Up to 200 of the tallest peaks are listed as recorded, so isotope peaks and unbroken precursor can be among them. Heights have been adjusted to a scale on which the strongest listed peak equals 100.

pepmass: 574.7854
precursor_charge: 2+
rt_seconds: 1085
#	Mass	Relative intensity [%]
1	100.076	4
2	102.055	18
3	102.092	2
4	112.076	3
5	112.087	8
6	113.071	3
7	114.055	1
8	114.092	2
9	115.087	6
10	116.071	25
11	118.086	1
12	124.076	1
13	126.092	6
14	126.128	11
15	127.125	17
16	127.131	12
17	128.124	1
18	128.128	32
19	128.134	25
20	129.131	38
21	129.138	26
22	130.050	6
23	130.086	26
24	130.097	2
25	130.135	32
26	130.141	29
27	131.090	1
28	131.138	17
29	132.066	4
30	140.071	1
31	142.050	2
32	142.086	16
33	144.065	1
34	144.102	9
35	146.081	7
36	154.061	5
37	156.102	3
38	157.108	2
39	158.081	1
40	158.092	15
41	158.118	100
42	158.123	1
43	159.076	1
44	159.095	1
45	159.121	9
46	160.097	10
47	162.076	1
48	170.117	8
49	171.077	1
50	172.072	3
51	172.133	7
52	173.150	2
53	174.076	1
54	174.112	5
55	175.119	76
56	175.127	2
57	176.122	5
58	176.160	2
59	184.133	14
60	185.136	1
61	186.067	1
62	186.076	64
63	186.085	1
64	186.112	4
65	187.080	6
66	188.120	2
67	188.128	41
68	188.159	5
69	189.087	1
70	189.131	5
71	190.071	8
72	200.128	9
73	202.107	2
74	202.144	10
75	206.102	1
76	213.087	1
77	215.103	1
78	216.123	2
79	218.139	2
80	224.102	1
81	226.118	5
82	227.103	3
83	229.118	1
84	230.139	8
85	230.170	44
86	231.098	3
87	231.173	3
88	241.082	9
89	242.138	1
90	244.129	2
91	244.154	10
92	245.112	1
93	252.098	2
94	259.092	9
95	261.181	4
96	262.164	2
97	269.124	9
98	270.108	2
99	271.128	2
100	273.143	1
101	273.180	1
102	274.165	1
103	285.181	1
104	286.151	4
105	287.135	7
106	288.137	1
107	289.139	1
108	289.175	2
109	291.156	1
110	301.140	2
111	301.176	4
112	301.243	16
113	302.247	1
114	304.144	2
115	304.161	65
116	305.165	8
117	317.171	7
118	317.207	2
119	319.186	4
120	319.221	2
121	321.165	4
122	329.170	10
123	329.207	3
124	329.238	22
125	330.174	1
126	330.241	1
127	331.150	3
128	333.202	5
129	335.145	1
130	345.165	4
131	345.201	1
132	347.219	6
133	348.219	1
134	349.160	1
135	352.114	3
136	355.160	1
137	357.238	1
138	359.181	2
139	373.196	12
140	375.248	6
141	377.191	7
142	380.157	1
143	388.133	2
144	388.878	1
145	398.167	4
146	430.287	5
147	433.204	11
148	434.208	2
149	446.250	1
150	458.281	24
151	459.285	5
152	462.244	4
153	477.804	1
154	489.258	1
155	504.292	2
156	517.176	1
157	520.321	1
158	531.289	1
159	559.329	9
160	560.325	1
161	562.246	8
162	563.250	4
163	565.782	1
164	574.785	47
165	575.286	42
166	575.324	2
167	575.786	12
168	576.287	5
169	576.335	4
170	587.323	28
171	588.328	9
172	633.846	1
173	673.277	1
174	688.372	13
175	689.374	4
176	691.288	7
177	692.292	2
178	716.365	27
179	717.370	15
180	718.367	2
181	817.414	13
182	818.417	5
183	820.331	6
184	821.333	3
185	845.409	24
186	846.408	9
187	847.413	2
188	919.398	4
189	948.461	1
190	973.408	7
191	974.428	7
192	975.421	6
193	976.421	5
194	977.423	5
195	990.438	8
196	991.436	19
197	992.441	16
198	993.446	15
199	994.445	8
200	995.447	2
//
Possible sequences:
#1 (tmt)-VEEEEER (confident)
Mods: a TMT 6/10/11-plex tag on the N-terminus
Elemental formula: C44[13C]4H78N11[15N]O20
Calculated monoisotopic mass: 1147.5560 Da
Error: +0.2 ppm
Matched intensity: 53%
Cleavages seen: 6 of 6
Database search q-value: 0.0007
Precursor neutral mass: 1147.556 Da
Residues the ladder does not order: none
Fragment assignments: 175.119 is y1, 304.161 is y2, 574.785 is prec^2, 230.170 is whole tag, 575.286 is prec^2 M+1, 129.131 is tag reporter, 128.128 is tag reporter, 130.135 is tag reporter, 130.141 is tag reporter, 587.323 is b3, 716.365 is b4, 129.138 is tag reporter, 128.134 is tag reporter, 458.281 is b2, 845.409 is b5, 329.238 is b1, 102.055 is imm. E, 131.138 is tag reporter, 127.125 is tag reporter, 301.243 is a1, 158.092 is y1-NH3, 717.370 is b4 M+1, 688.372 is a4, 817.414 is a5, 575.786 is prec^2 M+2, 127.131 is tag reporter, 126.128 is tag reporter, 433.204 is y3, 559.329 is a3, 846.408 is b5 M+1, 588.328 is b3 M+1, 112.087 is imm. R-NH3, 562.246 is y4, 305.165 is y2 M+1, 691.288 is y5, 287.135 is y2-NH3, 820.331 is y6, 459.285 is b2 M+1, 430.287 is a2, 818.417 is a5 M+1, 576.287 is prec^2 M+3, 176.122 is y1 M+1, 286.151 is y2-H2O, 563.250 is y4 M+1, 689.374 is a4 M+1, 231.173 is whole tag M+1, 821.333 is y6 M+1, 847.413 is b5 M+2, 692.292 is y5 M+1, 157.108 is y1-H2O, 718.367 is b4 M+2, 434.208 is y3 M+1, 388.133 is internal-EEE, 330.241 is b1 M+1, 128.124 is tag reporter, 302.247 is a1 M+1, 673.277 is y5-H2O, 288.137 is y2-NH3 M+1, 565.782 is prec-H2O^2, 517.176 is internal-EEEE

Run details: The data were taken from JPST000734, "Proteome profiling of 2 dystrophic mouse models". The sample comes from Mus musculus. Sample conditions: strain: C57BL/6 background; material: tibialis anterior muscle; health: mixed: healthy and Duchenne muscular dystrophy models; time: 16 weeks of age; multiplexed genotypes: wild type, mdx, mdx52 (3 mice each); fraction: IEF fraction 16. Cleavage enzyme: trypsin. Acquisition: HCD on Q Exactive.